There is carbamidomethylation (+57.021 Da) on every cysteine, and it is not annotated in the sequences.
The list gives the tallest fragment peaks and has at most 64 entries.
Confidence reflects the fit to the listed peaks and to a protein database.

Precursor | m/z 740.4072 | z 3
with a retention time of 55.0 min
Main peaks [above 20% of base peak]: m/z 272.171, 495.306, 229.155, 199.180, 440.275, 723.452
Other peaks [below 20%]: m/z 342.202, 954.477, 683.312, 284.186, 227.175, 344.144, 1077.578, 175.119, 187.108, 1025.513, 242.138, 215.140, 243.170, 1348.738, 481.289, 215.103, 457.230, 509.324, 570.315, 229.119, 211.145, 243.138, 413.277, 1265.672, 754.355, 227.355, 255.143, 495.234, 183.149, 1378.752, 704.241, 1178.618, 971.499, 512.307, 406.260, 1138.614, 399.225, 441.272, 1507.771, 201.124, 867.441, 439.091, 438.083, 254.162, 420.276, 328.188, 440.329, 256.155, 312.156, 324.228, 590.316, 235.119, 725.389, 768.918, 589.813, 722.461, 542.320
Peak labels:
272.171	y2
199.180	a2
342.202	b3
954.477	y8
683.312	int(PHAVYD)
227.175	b2
344.144	int(DVE)
175.119	y1
1025.513	y9
1348.738	y12
457.230	int(IDVE)
570.315	b5
413.277	a4
255.143	y2-NH3
1138.614	y10
399.225	int(ISTP)
441.272	b4
254.162	y2-H2O
328.188	int(IDV)
324.228	int(PLI)
725.389	y13++
768.918	y14++
542.320	a5
First choice: LIDVEISTPLIAPHAVYDPR (99%)
Modifications: none
Intensity explained: 47%
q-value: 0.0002
Taxon: Myxococcus xanthus
Order not shown by the fragments: P9-L10, P13-D18

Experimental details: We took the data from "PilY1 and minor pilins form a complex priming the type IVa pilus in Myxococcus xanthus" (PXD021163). The sample was obtained from Myxococcus xanthus DK 1622. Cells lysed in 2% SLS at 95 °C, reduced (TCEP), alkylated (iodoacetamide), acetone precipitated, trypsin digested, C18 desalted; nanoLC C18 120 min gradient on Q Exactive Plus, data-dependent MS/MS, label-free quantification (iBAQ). Protease for the digest: trypsin.